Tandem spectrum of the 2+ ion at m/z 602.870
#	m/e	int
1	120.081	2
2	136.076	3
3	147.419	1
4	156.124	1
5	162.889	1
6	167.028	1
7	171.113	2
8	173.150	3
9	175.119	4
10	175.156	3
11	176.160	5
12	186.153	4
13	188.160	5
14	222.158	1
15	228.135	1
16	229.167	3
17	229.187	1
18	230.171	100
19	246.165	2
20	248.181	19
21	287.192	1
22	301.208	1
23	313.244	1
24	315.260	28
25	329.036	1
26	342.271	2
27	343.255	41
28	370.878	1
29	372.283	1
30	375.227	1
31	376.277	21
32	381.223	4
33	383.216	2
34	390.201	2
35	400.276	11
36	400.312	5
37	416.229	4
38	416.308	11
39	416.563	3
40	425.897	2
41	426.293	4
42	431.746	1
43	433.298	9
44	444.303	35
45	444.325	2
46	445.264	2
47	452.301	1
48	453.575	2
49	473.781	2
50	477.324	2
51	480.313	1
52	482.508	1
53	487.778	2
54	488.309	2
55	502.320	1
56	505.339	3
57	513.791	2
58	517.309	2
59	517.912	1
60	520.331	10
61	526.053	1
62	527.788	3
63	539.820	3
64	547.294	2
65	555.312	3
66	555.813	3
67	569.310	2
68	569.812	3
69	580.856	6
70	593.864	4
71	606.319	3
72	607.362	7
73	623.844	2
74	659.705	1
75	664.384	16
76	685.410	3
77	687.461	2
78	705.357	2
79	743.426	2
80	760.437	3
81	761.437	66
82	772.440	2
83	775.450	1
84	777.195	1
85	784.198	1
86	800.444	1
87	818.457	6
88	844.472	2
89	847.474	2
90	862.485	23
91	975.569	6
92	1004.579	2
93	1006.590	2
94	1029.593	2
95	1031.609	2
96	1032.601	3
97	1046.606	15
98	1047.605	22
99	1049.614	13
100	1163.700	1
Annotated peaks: 376.277 (y1 +K(tmt)) | 433.298 (y2 +G) | 520.331 (y3 +S) | 607.362 (y4 +S) | 664.384 (y5 +G) | 761.437 (y6 +P) | 381.223 (y6^2+) | 862.485 (y7 +T) | 431.746 (y7^2+) | 343.255 (b1 +(tmt)-L) | 444.303 (b2 +T) | 685.410 (b5 +PGS) | 772.440 (b6 +S) | 502.320 (y3-18) | 743.426 (y6-18) | 844.472 (y7-18) | 426.293 (b2-18) | 315.260 (a1) | 416.308 (a2) | 593.864 (p-18^2+) | 230.171 (cleaved tag)
Peptide candidates:
1. (tmt)-LTPGSSGK(tmt) (99%)
Mods: a TMT 6/10/11-plex tag on the N-terminus and a TMT 6/10/11-plex tag on K8 | Molecular formula: C47[13C]8H95N11[15N]2O16 | Calculated mass: 1203.7229 Da | Bonds covered: 7 of 7 | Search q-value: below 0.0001 | Species: Mus musculus | Residues whose order the peaks leave open: none

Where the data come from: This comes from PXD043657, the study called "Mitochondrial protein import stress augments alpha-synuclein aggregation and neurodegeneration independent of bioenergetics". Sample from Mus musculus. Sample conditions: material: spinal cord, Triton X-100 insoluble fraction; extract: 0.5% Triton X-100 insoluble fraction. Digested with trypsin. Acquired on Orbitrap Fusion Lumos.